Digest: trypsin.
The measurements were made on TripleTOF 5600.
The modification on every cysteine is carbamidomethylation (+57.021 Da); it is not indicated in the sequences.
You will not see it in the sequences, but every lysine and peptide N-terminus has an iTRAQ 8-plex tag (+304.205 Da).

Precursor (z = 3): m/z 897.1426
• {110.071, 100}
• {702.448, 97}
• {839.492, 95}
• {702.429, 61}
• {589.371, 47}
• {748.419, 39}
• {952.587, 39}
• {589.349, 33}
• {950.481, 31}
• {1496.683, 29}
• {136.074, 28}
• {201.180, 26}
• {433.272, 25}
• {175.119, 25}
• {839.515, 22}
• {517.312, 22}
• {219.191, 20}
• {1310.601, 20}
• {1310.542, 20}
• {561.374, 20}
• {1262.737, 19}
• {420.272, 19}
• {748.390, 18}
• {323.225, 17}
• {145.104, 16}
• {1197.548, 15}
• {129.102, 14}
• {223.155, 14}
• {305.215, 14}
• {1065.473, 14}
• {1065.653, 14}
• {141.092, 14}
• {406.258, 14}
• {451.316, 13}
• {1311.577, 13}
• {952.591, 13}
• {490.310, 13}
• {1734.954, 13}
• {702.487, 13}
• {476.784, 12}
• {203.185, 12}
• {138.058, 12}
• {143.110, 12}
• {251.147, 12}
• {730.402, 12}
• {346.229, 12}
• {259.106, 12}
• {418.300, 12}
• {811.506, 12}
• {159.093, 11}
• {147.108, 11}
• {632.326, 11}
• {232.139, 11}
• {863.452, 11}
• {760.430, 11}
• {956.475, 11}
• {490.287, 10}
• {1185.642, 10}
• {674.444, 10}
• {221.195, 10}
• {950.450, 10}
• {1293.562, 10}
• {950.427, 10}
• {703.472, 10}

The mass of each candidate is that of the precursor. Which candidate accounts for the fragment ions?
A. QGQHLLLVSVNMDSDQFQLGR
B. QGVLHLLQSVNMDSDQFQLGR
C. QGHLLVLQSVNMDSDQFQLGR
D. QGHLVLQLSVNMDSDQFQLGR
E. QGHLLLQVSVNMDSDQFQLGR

B: QGVLHLLQSVNMDSDQFQLGR.

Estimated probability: 99%
Ions assigned: 110.071 [imm H] | 175.119 [y_1] | 232.139 [y_2] | 305.215 [whole tag] | 433.272 [b_1] | 490.287 [b_2] | 561.374 [a_3] | 589.371 [b_3] | 702.448 [b_4] | 748.419 [y_6] | 811.506 [a_5] | 839.515 [b_5] | 863.452 [y_7] | 950.481 [y_8] | 952.587 [b_6] | 1065.653 [b_7] | 1262.737 [b_9-H2O] | 1293.562 [y_11-NH3] | 1310.601 [y_11] | 1496.683 [y_13]